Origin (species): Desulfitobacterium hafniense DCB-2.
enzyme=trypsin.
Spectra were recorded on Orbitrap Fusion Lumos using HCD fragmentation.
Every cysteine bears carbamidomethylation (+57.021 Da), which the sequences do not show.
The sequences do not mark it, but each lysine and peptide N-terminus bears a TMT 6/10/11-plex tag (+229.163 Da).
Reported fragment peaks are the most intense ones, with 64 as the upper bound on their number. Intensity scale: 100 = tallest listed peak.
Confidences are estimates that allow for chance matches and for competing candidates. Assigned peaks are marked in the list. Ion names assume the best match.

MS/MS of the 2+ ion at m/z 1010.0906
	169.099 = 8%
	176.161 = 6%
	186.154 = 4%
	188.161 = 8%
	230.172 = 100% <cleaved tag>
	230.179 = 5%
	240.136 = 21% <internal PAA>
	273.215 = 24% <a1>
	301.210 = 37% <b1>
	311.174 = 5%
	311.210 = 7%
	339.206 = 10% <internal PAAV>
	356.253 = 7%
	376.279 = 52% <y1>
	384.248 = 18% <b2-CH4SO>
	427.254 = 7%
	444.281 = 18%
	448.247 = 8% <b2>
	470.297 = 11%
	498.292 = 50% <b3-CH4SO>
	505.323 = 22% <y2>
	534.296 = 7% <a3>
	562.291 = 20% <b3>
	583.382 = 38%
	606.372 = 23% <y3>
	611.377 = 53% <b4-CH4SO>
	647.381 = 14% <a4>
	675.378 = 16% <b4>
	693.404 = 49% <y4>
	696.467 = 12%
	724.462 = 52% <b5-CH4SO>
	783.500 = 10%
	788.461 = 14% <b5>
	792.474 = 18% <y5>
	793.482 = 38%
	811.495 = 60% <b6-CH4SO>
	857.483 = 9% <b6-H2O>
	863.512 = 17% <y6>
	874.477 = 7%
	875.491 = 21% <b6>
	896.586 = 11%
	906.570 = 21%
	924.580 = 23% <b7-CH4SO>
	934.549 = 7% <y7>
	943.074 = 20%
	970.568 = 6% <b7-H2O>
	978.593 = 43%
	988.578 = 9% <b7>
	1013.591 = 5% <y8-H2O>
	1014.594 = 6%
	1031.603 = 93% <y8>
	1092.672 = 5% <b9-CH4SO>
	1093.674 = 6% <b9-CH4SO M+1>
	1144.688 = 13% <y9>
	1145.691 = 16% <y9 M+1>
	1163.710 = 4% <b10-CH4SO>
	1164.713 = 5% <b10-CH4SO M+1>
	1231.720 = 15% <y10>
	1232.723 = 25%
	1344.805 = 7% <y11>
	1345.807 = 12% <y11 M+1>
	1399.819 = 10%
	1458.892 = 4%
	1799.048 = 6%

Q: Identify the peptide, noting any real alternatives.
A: AM(ox)NLLSLPAAVSTEK, confident, 99%

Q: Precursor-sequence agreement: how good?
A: m/z (calc) = 1010.0817; error = +8.9 ppm.

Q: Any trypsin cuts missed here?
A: Zero missed sites.